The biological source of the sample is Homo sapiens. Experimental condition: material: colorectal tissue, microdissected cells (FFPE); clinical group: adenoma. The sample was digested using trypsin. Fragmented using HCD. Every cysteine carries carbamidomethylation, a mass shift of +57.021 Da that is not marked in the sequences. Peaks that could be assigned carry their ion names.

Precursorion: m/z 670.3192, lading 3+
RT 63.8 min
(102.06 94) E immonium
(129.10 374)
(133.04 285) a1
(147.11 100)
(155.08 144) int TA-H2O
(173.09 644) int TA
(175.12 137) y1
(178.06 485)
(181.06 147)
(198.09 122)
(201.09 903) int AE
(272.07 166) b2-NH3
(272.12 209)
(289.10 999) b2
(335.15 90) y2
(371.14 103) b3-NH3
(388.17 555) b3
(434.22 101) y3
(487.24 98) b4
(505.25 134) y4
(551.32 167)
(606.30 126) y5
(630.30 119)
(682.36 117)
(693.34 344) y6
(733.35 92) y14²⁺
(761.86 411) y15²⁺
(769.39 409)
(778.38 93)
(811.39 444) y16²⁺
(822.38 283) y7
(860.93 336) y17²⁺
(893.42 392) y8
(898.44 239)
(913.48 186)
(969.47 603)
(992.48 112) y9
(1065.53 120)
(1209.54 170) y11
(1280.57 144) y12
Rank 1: CQVVGGKAGCVAESTAVCR
Confidence: very strong, 99%
Precursor error: +3.4 ppm
Explained intensity: 68%
Backbone bonds with an ion: 15 of 18
From protein: IgGFc-binding protein (FCGBP, Q9Y6R7)
Residues: 455-473
Organism: Homo sapiens
Order taken from the database: C1-Q2, G6-K7, G9-C10